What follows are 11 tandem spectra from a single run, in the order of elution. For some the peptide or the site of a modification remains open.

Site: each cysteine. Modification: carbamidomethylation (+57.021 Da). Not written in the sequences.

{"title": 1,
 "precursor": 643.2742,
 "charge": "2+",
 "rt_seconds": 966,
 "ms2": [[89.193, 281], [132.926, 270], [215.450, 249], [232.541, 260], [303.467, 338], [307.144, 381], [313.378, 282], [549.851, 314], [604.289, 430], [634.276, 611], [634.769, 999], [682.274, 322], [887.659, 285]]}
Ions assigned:
307.144: y_2
604.289: b_5
634.276: parent-18(2+)
634.769: parent-17(2+)
682.274: y_5
Proposed peptide: QRFGDNCTCK (confidence 0.60)
Neutral mass: 1284.534 Da

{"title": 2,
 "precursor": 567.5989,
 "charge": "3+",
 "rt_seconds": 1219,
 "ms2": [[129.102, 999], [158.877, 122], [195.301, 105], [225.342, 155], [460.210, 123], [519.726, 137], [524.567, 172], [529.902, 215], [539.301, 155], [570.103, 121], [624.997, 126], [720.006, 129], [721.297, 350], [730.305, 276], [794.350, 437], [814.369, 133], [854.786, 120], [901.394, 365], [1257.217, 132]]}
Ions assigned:
519.726: y_8(2+)
529.902: y_12(3+)
539.301: y_4
721.297: y_11-18(2+)
730.305: y_11(2+)
794.350: y_12(2+)
814.369: y_6
901.394: y_7
Proposed peptide: IKEYEHSCDNLHR (confidence 0.99)
Explained intensity: 47%
Backbone bonds with an ion: 6 of 12
Neutral mass: 1699.775 Da

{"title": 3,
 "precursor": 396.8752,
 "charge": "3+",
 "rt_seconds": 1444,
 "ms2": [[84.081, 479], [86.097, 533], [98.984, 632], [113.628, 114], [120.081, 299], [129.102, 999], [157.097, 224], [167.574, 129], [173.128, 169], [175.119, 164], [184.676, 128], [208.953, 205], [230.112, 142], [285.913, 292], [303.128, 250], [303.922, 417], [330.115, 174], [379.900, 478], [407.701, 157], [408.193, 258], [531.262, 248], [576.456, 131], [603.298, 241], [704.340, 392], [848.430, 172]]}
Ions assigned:
129.102: a_2
157.097: b_2
175.119: y_1
230.112: int. TGA
407.701: y_7-18(2+)
408.193: y_7-17(2+)
603.298: y_5
704.340: y_6
Proposed peptide: GVVTQTGAHYR (confidence 0.90)
Explained intensity: 35%
Backbone bonds with an ion: 4 of 10
Neutral mass: 1187.604 Da

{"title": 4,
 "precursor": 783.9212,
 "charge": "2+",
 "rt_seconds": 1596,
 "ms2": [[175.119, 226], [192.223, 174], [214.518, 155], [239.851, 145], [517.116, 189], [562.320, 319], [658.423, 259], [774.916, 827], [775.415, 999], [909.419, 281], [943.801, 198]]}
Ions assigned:
175.119: y_1
562.320: y_10(2+)
658.423: y_6
774.916: parent-18(2+)
775.415: parent-17(2+)
909.419: b_8
Proposed peptide: EAKDRGHDVTAIVR (confidence 0.60)
Neutral mass: 1565.828 Da

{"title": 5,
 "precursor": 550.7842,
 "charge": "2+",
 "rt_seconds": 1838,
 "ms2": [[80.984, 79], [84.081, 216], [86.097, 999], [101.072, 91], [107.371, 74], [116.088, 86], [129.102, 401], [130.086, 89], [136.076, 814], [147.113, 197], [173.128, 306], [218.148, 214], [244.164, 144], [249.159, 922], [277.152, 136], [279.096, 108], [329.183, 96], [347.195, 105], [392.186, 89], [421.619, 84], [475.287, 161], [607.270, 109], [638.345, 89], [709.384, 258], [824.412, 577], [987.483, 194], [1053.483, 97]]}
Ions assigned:
84.081: immonium K-17
86.097: immonium L/I
129.102: y_1-18
130.086: y_1-17
136.076: immonium Y
147.113: y_1
218.148: y_2
249.159: a_2
277.152: b_2
279.096: int. YD
329.183: y_3-18
347.195: y_3
392.186: b_3
475.287: y_4
638.345: y_5
709.384: y_6
824.412: y_7
987.483: y_8
Proposed peptide: LYDAYKEAK (confidence 0.99)
Explained intensity: 84%
Backbone bonds with an ion: 8 of 8
Neutral mass: 1099.554 Da

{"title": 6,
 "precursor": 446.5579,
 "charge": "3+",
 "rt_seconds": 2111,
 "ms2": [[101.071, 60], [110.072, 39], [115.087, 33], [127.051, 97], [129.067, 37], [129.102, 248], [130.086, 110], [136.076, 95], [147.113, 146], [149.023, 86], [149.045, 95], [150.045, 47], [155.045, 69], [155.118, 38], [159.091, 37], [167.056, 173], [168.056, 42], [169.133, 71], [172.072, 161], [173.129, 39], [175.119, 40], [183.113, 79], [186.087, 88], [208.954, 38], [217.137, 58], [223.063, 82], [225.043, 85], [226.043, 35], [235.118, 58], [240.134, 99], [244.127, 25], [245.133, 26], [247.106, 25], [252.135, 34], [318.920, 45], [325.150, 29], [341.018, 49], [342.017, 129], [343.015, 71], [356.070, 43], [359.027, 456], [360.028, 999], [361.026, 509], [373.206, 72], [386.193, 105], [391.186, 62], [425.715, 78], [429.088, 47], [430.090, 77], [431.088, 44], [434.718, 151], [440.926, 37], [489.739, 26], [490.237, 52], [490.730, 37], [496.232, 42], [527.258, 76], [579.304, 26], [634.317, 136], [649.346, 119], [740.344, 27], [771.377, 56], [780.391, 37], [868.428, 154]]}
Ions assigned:
101.071: immonium Q
110.072: immonium H
129.102: y_1-18
130.086: y_1-17
147.113: y_1
155.045: b_2-17
172.072: b_2
325.150: b_4-17
373.206: y_3
386.193: y_7(2+)
425.715: y_8-18(2+)
434.718: y_8(2+)
489.739: y_9-18(2+)
490.237: y_9-17(2+)
496.232: int. PHGGF
527.258: y_10(2+)
634.317: y_6
771.377: y_7
868.428: y_8
Proposed peptide: GNIGQPHGGFPEK (confidence 0.99)
Explained intensity: 29%
Backbone bonds with an ion: 7 of 12
Neutral mass: 1336.652 Da

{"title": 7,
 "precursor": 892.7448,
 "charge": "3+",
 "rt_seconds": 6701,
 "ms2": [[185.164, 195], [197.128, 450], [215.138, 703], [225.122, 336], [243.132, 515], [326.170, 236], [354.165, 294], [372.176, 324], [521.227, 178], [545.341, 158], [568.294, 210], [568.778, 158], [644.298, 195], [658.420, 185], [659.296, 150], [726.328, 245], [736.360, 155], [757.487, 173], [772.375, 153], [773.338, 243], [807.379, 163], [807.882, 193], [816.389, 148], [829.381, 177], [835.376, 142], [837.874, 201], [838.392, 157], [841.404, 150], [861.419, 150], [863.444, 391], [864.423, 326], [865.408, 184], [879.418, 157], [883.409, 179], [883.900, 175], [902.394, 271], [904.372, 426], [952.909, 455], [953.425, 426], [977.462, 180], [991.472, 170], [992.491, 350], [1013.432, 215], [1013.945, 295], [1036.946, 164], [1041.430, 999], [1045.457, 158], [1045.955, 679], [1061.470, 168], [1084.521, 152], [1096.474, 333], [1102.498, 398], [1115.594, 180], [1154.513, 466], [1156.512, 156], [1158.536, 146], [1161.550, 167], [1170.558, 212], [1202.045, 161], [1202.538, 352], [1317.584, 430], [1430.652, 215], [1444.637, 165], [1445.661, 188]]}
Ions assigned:
215.138: a_2
225.122: b_2-18
243.132: b_2
354.165: b_3-18
372.176: b_3
521.227: y_8(2+)
568.294: b_5-18
644.298: y_5
659.296: y_10(2+)
772.375: b_6
773.338: y_6
837.874: y_13(2+)
902.394: y_14(2+)
904.372: y_7
952.909: y_15(2+)
1036.946: y_16-18(2+)
1041.430: y_8
1045.955: y_16(2+)
1096.474: y_17(2+)
1154.513: y_9
1317.584: y_10
1430.652: y_11
Proposed peptide: ELELTWTEDELYIHMEENPER (confidence 0.99)
Explained intensity: 47%
Backbone bonds with an ion: 14 of 20
Neutral mass: 2675.213 Da

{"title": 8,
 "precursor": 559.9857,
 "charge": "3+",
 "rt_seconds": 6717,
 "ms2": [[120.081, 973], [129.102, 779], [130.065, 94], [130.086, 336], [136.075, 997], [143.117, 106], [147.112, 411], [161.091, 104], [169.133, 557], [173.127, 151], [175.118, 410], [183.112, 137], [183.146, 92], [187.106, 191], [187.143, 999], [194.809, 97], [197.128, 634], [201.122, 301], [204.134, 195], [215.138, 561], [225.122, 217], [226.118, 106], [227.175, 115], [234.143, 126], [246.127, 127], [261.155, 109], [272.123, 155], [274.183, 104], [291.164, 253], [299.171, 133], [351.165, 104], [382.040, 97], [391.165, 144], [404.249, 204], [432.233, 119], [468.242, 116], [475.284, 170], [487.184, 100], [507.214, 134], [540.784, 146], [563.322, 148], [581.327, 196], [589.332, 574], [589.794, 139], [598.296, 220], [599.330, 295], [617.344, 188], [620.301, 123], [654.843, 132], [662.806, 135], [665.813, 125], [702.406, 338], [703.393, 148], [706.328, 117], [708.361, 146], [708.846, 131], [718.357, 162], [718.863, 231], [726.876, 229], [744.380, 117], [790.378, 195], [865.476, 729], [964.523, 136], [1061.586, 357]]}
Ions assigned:
129.102: y_1-18
130.086: y_1-17
136.075: immonium Y
147.112: y_1
173.127: int. LS-28
183.112: int. LS-18
187.106: y_2-17
187.143: a_2
197.128: b_2-18
201.122: int. LS
204.134: y_2
215.138: b_2
291.164: y_3
299.171: int. LNA
404.249: y_4
475.284: y_5
589.332: y_6
599.330: b_6-18
617.344: b_6
702.406: y_7
865.476: y_8
1061.586: y_10
Proposed peptide: TLTSTLPVYLNALSGK (confidence 0.99)
Explained intensity: 55%
Backbone bonds with an ion: 10 of 15
Neutral mass: 1676.935 Da

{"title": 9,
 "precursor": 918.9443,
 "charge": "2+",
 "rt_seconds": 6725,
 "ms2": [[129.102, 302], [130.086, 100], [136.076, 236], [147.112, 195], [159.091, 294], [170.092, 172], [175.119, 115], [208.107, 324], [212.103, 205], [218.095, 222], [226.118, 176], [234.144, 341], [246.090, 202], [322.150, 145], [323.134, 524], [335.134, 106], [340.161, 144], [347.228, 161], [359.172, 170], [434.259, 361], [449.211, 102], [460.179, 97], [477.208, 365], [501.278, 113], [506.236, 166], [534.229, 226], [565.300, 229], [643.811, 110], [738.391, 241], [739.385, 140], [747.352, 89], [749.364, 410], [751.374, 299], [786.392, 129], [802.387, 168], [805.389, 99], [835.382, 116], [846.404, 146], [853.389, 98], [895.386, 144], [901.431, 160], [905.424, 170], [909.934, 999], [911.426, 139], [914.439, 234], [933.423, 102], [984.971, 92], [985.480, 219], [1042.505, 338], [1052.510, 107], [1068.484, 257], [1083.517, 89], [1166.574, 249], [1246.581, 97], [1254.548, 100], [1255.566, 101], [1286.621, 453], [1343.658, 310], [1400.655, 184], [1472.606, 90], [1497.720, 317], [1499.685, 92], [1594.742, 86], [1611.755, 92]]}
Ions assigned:
129.102: y_1-18
130.086: y_1-17
136.076: immonium Y
147.112: y_1
159.091: immonium W
208.107: b_2-18
212.103: int. PN
226.118: b_2
234.144: y_2
322.150: b_3-18
323.134: b_3-17
340.161: b_3
347.228: y_3
359.172: int. GGPF
434.259: y_4
477.208: b_5-17
534.229: b_6-17
565.300: y_5
643.811: y_11(2+)
749.364: y_14(2+)
751.374: y_6
835.382: b_9-17
846.404: y_16-17(2+)
905.424: b_10-18
909.934: parent-18(2+)
914.439: y_7
985.480: y_8
1042.505: y_9
1068.484: b_11-18
1286.621: y_11
1343.658: y_12
1400.655: y_13
1497.720: y_14
1594.742: y_15-17
1611.755: y_15
Proposed peptide: QPNPGGPFGAYWMSLSK (confidence 0.99)
Explained intensity: 71%
Backbone bonds with an ion: 14 of 16
Neutral mass: 1835.874 Da

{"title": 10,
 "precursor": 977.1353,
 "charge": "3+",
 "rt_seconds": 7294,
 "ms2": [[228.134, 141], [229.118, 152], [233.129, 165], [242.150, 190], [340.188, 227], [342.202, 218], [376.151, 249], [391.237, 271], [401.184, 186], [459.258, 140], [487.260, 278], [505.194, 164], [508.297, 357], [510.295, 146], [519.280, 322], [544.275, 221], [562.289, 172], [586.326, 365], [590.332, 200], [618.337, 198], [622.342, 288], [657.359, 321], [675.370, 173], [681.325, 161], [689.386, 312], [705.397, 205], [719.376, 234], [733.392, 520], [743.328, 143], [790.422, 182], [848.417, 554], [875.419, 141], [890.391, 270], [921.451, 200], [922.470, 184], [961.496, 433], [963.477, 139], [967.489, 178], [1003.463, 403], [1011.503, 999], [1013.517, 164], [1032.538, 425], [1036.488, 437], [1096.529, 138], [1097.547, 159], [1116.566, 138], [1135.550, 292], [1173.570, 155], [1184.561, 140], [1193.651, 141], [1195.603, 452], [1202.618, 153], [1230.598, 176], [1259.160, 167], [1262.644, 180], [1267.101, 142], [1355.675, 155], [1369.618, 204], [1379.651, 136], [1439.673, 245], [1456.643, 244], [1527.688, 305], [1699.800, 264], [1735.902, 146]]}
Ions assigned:
242.150: b_2
376.151: int. PYD
505.194: int. PYDE
590.332: y_5
719.376: y_6
743.328: b_7
848.417: y_7
890.391: b_8
961.496: y_8
1003.463: b_9
1011.503: y_17-18(2+)
1032.538: y_9
1116.566: b_10
1195.603: y_10
1230.598: b_11
1439.673: y_12
1699.800: y_14
Proposed peptide: IQDEGAEFIINPYDEYAIEEAMQLK (confidence 0.98)
Explained intensity: 36%
Backbone bonds with an ion: 13 of 24
Neutral mass: 2928.384 Da
Likely co-fragmented peptide: LVEVQQTSAMLTTFNEVDMTAVMNVR [z=3] - b_3 342.202, y_5 618.337, y_7 790.422, y_9 1036.488

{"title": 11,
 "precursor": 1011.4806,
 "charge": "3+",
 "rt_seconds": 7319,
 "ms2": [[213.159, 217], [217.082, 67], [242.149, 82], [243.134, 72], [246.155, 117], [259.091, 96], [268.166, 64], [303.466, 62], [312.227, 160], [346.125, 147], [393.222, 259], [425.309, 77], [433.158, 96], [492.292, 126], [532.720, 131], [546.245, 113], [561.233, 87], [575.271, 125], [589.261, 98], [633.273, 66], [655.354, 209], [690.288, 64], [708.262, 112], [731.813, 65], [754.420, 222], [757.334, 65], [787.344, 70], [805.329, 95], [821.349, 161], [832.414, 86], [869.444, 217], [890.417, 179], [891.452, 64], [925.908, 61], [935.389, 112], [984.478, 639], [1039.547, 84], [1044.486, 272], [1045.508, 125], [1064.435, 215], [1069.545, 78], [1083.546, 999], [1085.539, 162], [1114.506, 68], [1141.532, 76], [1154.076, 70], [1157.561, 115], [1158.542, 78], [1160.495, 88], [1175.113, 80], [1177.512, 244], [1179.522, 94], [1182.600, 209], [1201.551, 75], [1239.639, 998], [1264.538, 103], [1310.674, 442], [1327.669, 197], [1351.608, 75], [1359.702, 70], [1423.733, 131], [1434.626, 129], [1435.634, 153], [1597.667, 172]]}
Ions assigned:
217.082: int. SE
242.149: int. LAG
243.134: int. EL
246.155: y_2
259.091: int. EE
346.125: int. SEE
393.222: y_3
492.292: y_4
561.233: b_5
655.354: y_5
708.262: b_6
754.420: y_6
821.349: b_7
832.414: y_15-18(2+)
869.444: y_7
935.389: b_8
984.478: y_8
1064.435: b_9
1083.546: y_9
1154.076: y_21-18(2+)
1160.495: b_10-17
1177.512: b_10
1182.600: y_10
1239.639: y_11
1264.538: b_11
1310.674: y_12
1351.608: b_12
1423.733: y_13
Proposed peptide: IM[Oxidation]DGQM[Oxidation]LNELSSEELAGVVDDVYVFAR (confidence 0.99)
Explained intensity: 62%
Backbone bonds with an ion: 20 of 26
Neutral mass: 3031.420 Da
Likely co-fragmented peptide: LVVLYDSNDISLDGDLDR [z=2] - b_2 213.159, b_3 312.227, b_4 425.309, y_5 575.271, y_8 890.417, y_13 1434.626

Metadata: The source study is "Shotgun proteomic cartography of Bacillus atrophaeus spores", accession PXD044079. The sample was sourced from Bacillus atrophaeus ATCC 9372. Sample details: strain: ATCC 9372; material: spores; extract: SDS-PAGE single band, trypsin digest. Digestion enzyme: trypsin. The experiment used Q Exactive HF as its mass spectrometer.